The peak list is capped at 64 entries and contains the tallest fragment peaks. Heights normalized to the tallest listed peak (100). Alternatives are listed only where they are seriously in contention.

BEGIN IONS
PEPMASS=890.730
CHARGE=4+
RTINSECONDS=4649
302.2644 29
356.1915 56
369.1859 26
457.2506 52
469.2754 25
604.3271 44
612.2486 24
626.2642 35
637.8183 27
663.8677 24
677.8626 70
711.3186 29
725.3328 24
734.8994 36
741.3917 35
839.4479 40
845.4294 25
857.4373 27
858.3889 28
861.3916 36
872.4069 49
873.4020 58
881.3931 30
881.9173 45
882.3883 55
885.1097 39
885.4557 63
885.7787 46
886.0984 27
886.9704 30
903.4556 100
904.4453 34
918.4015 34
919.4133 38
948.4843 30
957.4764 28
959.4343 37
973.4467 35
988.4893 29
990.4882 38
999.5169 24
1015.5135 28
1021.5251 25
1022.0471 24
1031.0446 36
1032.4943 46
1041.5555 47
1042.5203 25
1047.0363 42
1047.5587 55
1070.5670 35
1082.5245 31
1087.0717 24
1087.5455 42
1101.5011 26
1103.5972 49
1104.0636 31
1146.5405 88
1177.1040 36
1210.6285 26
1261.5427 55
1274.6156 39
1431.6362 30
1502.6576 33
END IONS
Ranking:
1. LNQLKPVNYHFIIGSSTFLLKNEPLEEM[+15.9949]LR | 0.90
PTMs: oxidation on M28; Formula: C163H259N41O46S; Backbone bonds with an ion: 13 of 29; Protein: Uncharacterized protein ycf54 (ycf54, D1J778); Location: 53-82; Taxon: Ectocarpus siliculosus; Residues whose order the peaks leave open: L1-Q3, P6-N8, Y9-H10, G14-L19, P24-R30
Assigned peaks:
b3: 356.19
b4: 469.28
b10 2+: 604.33
y10 2+: 637.82
b11 2+: 677.86
y22 3+: 885.11
y7-H2O: 885.46
y7: 903.46
b17-NH3 2+: 948.48
y25 3+: 988.49
y17 2+: 990.49
b18-H2O 2+: 1021.53
b18-NH3 2+: 1022.05
y8: 1032.49
y18 2+: 1047.04
b19 2+: 1087.07
y19 2+: 1103.60
y9: 1146.54
y20 2+: 1177.10
y10-CH4SO: 1210.63
y10: 1274.62

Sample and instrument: organism=Ectocarpus siliculosus. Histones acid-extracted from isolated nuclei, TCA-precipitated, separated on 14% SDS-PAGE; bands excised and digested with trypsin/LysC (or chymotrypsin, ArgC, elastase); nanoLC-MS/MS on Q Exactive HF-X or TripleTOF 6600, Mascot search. Peptides were generated by digestion with trypsin. Instrument = Q Exactive HF-X; fragmentation = HCD.